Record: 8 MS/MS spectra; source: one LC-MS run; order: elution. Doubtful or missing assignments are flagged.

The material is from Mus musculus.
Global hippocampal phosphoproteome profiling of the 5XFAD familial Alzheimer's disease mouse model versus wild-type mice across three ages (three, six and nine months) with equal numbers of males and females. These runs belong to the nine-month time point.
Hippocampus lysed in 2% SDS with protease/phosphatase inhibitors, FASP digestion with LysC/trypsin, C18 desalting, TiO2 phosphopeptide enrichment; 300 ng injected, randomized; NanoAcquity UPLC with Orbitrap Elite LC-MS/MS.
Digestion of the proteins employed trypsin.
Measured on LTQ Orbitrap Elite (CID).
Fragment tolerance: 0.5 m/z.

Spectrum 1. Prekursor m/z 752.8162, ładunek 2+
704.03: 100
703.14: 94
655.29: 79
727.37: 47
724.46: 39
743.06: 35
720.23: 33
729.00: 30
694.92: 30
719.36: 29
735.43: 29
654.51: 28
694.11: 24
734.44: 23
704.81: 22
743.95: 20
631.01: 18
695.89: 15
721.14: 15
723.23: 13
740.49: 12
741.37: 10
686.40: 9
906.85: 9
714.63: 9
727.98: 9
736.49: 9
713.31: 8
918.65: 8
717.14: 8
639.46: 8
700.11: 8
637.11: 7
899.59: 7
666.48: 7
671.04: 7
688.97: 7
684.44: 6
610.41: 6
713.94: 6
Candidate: unidentified

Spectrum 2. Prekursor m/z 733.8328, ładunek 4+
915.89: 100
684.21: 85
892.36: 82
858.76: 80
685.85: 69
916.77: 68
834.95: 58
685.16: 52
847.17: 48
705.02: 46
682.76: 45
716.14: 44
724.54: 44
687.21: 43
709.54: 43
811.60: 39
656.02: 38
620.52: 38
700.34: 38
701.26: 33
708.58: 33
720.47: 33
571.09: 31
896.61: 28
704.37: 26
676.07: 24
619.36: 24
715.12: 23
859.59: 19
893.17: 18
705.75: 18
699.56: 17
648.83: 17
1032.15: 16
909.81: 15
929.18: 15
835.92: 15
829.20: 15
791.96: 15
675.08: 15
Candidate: unidentified

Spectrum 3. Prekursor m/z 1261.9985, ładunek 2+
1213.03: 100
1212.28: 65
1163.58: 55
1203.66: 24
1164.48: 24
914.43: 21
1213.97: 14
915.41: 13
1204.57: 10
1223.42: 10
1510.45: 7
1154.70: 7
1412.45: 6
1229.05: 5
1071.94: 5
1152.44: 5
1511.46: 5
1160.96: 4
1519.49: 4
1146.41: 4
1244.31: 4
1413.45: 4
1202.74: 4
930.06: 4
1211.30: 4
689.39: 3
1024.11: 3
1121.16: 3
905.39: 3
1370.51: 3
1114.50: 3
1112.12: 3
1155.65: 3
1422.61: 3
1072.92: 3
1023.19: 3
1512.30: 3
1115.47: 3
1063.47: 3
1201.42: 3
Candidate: unidentified

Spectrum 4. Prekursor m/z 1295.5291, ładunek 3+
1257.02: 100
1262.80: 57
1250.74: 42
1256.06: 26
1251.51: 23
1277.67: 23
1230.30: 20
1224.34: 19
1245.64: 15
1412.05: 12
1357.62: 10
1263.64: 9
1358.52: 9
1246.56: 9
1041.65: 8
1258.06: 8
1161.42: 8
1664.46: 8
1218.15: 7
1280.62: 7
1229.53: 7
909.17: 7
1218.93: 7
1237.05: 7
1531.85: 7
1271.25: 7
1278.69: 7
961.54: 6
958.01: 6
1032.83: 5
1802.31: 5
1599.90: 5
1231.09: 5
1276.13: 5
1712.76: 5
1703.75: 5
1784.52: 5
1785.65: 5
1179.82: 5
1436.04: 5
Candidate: none found

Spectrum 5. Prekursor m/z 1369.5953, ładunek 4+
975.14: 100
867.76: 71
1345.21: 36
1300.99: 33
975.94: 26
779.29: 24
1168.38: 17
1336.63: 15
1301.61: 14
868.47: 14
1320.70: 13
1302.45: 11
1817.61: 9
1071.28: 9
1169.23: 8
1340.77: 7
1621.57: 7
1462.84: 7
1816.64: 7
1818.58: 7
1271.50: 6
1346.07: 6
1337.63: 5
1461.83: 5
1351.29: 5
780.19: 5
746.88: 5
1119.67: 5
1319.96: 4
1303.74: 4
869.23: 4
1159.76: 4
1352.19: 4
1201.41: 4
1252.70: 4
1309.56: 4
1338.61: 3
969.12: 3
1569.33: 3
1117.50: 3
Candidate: no reliable match

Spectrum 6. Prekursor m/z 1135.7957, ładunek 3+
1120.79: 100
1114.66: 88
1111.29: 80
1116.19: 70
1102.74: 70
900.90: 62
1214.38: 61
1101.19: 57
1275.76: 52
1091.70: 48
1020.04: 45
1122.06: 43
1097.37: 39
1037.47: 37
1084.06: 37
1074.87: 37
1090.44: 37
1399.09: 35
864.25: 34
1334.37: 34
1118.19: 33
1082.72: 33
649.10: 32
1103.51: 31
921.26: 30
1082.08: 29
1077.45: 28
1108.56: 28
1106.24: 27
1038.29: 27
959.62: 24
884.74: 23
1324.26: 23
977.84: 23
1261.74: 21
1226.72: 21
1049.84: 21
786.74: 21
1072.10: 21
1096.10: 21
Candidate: unidentified

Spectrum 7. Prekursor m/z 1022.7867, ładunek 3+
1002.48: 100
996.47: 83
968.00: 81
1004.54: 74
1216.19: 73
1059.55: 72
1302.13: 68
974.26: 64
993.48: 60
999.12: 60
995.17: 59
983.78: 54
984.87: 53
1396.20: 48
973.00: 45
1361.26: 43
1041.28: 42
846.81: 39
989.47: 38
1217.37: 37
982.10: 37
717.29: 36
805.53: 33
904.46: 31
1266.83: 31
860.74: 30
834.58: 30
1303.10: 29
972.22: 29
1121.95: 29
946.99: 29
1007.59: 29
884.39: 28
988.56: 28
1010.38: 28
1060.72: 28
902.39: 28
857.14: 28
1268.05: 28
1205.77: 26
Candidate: unknown

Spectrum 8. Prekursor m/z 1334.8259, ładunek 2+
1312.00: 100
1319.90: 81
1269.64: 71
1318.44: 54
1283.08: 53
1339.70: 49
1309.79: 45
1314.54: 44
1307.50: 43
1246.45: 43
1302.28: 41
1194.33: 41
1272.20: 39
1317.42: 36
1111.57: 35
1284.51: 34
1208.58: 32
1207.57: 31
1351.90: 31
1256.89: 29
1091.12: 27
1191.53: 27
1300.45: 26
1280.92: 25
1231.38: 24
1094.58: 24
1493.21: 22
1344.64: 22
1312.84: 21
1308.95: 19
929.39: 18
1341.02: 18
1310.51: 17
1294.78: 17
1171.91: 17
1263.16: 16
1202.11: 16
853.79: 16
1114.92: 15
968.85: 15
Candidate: unknown